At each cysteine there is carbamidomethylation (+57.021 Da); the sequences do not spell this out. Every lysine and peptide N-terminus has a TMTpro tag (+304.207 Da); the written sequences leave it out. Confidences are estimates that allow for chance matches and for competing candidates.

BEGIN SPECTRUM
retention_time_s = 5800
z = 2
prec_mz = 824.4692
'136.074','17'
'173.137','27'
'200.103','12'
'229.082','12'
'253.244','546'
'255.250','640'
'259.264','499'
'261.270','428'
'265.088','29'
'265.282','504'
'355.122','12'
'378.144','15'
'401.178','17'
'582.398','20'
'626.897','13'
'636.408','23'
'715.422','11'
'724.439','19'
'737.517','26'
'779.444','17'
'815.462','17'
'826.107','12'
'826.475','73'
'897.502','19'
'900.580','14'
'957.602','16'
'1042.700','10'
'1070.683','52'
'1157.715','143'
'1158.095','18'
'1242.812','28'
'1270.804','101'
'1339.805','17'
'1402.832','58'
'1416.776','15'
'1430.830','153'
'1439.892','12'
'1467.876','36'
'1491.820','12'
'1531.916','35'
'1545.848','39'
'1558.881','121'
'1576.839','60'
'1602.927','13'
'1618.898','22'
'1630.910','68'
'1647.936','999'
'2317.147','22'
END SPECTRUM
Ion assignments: 378.144 = y3 +CQA | 737.517 = b1 +K | 900.580 = b2 +Y | 957.602 = b3 +G | 1070.683 = b4 +I | 1157.715 = b5 +S | 1270.804 = b6 +L | 1430.830 = b7 +C | 1558.881 = b8 +Q | 200.103 = y2-H2O | 626.897 = b6-H2O++ | 1242.812 = a6 | 1402.832 = a7 | 815.462 = precursor-H2O++ | 1647.936 = precursor | 136.074 = Imm-Y
Sequence: KYGISLCQA
Confidence in the match: fairly confident, 90%
Also possible: -
Modifications: only the fixed ones
Chemical formula: C61[13C]14H124N14[15N]4O20S
Monoisotopic mass: 1646.9311 Da
Precursor mass error: -4.4 ppm
Cleavages seen: 8 of 8
Protein match: Annexin (Anxa1, G3I5L3)
Residues: 318-326
Protein's organism: Cricetulus griseus
Order not fixed by the main ion series: none

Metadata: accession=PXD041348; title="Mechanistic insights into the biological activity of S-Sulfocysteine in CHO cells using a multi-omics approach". Taxonomy: Cricetulus griseus. Conditions of this sample: run type: fraction series; strain: CHO-K1 GS; material: cells; extract: tryptic peptides, high pH reversed-phase fraction; fraction: fraction 4. Proteins were cut into peptides with trypsin. Analysis was carried out on timsTOF Pro.